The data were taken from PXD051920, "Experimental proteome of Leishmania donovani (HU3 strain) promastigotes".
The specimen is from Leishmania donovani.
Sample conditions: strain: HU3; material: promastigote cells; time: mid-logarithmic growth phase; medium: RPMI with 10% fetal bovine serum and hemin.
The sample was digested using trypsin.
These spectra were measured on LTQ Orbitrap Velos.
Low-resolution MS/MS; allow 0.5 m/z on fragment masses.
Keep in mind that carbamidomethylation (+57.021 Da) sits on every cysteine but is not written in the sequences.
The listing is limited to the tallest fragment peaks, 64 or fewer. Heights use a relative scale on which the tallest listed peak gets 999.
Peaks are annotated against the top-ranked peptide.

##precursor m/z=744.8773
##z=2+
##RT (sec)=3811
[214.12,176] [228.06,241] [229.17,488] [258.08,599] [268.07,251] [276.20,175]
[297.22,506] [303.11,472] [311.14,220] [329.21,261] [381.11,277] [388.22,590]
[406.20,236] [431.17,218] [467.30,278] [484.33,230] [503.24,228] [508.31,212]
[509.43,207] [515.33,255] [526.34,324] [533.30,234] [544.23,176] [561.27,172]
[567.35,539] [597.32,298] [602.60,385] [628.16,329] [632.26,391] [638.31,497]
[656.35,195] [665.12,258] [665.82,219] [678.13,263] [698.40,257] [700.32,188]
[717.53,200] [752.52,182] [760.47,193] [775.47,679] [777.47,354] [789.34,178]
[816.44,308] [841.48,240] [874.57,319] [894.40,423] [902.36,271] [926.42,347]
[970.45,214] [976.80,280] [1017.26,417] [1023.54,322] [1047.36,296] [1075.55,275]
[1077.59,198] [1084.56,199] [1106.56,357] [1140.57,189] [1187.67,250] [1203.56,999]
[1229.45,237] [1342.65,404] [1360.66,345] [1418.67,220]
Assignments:
388.22  y3 +LKK
632.26  y5 +ED
760.47  y6 +Q
874.57  y7 +N
1106.56  y9 +TM
1203.56  y10 +P
602.60  y10++
484.33  b5
1342.65  b12
268.07  b3-H2O
597.32  b6-H2O
258.08  a3
503.24  y4 or y8++
Candidates: {"EGVPTMNQEDLKK": 0.99}
Molecular formula: C62H105N17O23S | Calculated monoisotopic mass: 1487.7290 Da | Error: +7.4 ppm | Cleavages seen: 8 of 12 | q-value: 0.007 | Species: Leishmania donovani | Order not shown by the fragments: E1-V3, E9-D10, L11-K12